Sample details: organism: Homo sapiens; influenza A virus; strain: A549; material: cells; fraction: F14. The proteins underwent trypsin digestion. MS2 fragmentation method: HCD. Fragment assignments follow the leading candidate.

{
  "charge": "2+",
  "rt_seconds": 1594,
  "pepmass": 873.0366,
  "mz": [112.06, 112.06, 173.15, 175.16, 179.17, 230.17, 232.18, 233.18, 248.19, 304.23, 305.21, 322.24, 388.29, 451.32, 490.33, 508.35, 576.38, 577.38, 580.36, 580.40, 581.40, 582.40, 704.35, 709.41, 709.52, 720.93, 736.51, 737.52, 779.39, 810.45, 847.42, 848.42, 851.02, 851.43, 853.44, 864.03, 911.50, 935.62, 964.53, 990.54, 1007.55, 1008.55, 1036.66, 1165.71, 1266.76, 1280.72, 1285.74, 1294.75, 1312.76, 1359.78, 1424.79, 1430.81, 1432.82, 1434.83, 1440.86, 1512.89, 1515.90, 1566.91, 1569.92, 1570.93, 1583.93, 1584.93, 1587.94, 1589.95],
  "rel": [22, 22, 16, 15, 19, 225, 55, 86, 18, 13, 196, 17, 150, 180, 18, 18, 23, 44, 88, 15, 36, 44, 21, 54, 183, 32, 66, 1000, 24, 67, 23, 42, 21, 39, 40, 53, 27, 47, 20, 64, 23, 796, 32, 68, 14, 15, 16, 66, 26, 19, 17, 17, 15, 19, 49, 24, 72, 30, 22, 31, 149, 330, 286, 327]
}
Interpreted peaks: 451.32 is y1 +K[TMTpro]; 580.36 is y2 +E; 709.41 is y3 +E; 810.45 is y4 +T; 911.50 is y5 +T; 1008.55 is y6 +P; 737.52 is b1 +[TMTpro]-K[TMTpro]; 935.62 is b3 +PT; 1036.66 is b4 +T; 1165.71 is b5 +E; 1294.75 is b6 +E; 990.54 is y6-H2O; 709.52 is a1; 1266.76 is a6; 864.03 is precursor-H2O 2+; 305.21 is whole tag
Candidate sequences: {"[TMTpro]-K[TMTpro]PTTEEK[TMTpro]": "secure"}
Chemical formula: C59[13C]21H136N12[15N]6O23; Calculated mass: 1744.0552 Da; Matched intensity: 52%; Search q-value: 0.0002; Source protein: Large ribosomal subunit protein uL4 (RPL4, P36578); Protein positions: 417-423; Organism: Homo sapiens; Neutral mass: 1744.059 Da; Order not shown by the fragments: none